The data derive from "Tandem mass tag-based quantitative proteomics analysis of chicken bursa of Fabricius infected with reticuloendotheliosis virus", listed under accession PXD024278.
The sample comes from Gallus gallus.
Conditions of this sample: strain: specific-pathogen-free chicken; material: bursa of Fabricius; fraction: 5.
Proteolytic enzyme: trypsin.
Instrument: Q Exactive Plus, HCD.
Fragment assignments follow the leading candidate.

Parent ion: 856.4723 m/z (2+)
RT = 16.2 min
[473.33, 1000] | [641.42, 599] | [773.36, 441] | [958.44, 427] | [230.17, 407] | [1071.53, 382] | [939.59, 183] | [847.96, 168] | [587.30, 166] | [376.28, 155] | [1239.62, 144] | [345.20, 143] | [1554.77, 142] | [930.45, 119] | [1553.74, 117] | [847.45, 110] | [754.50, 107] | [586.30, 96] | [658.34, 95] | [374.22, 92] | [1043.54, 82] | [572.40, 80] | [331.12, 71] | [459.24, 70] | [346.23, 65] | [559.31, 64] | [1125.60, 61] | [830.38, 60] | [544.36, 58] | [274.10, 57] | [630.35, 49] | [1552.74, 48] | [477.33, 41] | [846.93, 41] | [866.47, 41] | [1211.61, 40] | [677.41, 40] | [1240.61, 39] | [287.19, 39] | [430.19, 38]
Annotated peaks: 376.28 -> y1 | 473.33 -> y2 | 544.36 -> y3 | 641.42 -> y4 | 754.50 -> y5 | 939.59 -> y7 | 345.20 -> b1 | 459.24 -> b2 | 587.30 -> b3 | 658.34 -> b4 | 773.36 -> b5 | 830.38 -> b6 | 958.44 -> b7 | 1071.53 -> b8 | 1239.62 -> b10 | 559.31 -> a3 | 630.35 -> a4 | 930.45 -> a7 | 1043.54 -> a8 | 847.96 -> precursor-NH3²⁺ | 230.17 -> intact tag
Best match: [+229.1629]-DNQADGQLPAPK[+229.1629]
Assignment confidence: 0.99
Calculated monoisotopic mass: 1710.9306 Da
Precursor mass error: -0.3 ppm
Bond coverage: 11 of 11
Observed mass: 1710.930 Da